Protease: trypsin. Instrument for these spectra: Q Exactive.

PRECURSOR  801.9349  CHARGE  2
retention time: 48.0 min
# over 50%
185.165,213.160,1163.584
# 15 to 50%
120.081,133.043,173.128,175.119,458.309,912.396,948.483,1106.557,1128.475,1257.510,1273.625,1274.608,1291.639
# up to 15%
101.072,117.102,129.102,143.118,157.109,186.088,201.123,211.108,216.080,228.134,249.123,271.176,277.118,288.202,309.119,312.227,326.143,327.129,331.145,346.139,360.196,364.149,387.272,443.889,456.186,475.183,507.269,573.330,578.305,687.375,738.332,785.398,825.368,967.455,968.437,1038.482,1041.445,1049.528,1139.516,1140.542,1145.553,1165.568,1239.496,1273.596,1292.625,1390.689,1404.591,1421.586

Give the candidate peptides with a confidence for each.
* VIVQGGTFNNDAVLR 0.99

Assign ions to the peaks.
175.12 y1 | 288.20 y2 | 387.27 y3 | 458.31 y4 | 573.33 y5 | 687.38 y6 | 948.48 y8 | 1049.53 y9 | 1106.56 y10 | 1163.58 y11 | 1291.64 y12 | 1390.69 y13 | 213.16 b2 | 312.23 b3 | 1145.55 b11 | 157.11 y1-H2O | 271.18 y2-NH3 | 1273.63 y12-H2O | 1274.61 y12-NH3 | 185.17 a2 | 186.09 internal-QG | 228.13 internal-VQ | 249.12 internal-TF | 101.07 Q immonium | 120.08 F immonium
Probable second peptide in the scan: SIFESESSC(cam)AFANR [z=2] - 201.12 b2 | 360.20 y3 | 507.27 y4 | 578.31 y5 | 738.33 y6 | 825.37 y7 | 912.40 y8 | 1041.45 y9 | 1128.48 y10 | 1257.51 y11 | 1404.59 y12